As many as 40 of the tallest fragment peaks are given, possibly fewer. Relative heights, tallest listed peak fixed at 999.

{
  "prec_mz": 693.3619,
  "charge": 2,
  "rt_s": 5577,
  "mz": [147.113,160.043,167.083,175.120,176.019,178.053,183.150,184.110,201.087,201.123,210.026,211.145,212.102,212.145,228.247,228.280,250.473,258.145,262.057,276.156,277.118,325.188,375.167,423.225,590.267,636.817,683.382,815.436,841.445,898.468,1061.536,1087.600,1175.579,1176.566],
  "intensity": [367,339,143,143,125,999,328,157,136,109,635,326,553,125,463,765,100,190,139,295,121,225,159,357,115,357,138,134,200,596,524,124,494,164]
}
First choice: LPNYGSAFLFEK
ID confidence: very high
Chemical formula: C67H96N14O18; Calculated monoisotopic mass: 1384.7027 Da; Explained intensity: 53%; Measured neutral mass: 1384.709 Da; Residues the ladder does not order: S6-A7, F8-L9
Fragment assignments: 147.113 (y1), 183.150 (a2), 184.110 (PN-CO internal), 211.145 (b2), 212.102 (PN internal), 258.145 (y2-H2O), 276.156 (y2), 277.118 (FE internal), 325.188 (b3), 375.167 (PNY internal), 423.225 (y3), 636.817 (y11^2+), 683.382 (y5), 841.445 (y7), 898.468 (y8), 1061.536 (y9), 1175.579 (y10)

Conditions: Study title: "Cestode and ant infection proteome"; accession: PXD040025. The sample originates from Temnothorax nylanderi. Digestion enzyme: trypsin. For these measurements the instrument was Q Exactive HF and fragmentation was done by HCD.